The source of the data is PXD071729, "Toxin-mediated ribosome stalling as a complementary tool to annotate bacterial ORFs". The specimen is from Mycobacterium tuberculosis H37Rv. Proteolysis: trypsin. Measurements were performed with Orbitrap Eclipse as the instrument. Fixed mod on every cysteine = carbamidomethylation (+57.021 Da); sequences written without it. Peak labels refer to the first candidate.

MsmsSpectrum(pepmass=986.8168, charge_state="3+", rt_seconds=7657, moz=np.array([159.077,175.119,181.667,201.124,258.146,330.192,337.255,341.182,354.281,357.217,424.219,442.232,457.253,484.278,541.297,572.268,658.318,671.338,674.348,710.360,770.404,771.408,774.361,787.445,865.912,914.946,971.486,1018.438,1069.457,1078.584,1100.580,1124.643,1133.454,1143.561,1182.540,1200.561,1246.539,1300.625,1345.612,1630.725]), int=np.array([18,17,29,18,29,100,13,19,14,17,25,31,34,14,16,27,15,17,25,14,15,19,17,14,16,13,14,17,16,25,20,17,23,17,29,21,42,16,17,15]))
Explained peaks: 159.08 b2 | 175.12 y1 | 258.15 b3 | 341.18 b4-H2O | 442.23 b5-H2O | 541.30 b6-H2O | 674.35 b7 | 710.36 y6-CH4SO | 774.36 y6 | 914.95 y16^2+ | 971.49 y17^2+ | 1018.44 y8 | 1069.46 y9-CH4SO | 1133.45 y9 | 1182.54 y10-CH4SO | 1200.56 y22^2+ | 1246.54 y10 | 1300.63 y24^2+ | 1345.61 y11 | 1630.73 y14
Candidate sequences:
1. TGVTTVDSGAQLVVGDLVLDEDSHEVM(ox)R, probability 99%
Calculated monoisotopic mass: 2957.4288 Da | Explained intensity: 47% | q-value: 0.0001 | Species: Mycobacterium tuberculosis | Neutral mass: 2957.429 Da | Order taken from the database: T1-G2, T5-V6, S8-Q11, G15-L17, E21-D22, S23-M27